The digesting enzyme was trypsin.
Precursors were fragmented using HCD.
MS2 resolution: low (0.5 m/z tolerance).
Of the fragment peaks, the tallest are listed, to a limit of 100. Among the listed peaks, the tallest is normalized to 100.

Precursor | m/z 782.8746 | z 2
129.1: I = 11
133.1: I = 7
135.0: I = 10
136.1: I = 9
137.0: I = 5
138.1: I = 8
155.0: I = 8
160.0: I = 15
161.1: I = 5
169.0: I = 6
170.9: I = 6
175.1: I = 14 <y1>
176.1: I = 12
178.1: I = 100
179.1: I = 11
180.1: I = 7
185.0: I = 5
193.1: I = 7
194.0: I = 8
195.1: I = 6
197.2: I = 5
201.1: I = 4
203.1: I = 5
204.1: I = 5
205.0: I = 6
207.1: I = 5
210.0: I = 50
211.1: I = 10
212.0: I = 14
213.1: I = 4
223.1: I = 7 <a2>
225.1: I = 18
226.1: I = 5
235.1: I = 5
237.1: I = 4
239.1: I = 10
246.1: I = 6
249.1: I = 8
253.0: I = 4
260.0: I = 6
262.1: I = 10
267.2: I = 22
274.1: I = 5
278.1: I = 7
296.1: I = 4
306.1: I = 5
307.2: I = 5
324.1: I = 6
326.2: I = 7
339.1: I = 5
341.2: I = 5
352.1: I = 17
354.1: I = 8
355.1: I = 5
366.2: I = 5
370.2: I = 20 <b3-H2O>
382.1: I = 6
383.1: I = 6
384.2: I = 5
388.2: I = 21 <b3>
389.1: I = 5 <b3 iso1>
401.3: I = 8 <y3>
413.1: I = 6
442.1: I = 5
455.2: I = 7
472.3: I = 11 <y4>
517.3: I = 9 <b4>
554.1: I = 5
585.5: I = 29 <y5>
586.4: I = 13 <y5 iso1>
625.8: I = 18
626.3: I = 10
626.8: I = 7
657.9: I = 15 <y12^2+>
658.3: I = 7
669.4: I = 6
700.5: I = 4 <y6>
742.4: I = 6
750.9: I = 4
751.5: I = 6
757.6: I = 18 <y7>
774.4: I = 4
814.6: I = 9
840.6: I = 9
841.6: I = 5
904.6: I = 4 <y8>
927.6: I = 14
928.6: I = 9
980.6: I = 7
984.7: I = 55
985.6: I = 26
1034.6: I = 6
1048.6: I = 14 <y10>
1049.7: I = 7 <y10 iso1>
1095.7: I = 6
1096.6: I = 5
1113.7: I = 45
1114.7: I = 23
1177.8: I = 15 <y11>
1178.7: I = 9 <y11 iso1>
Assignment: YSHEGSM(+15.99)GDIALLR (99%)
PTMs: oxidation on M7
Molecular formula: C66H105N19O23S
Calculated monoisotopic mass: 1563.7351 Da
Intensity explained: 21%
Bond coverage: 10 of 13
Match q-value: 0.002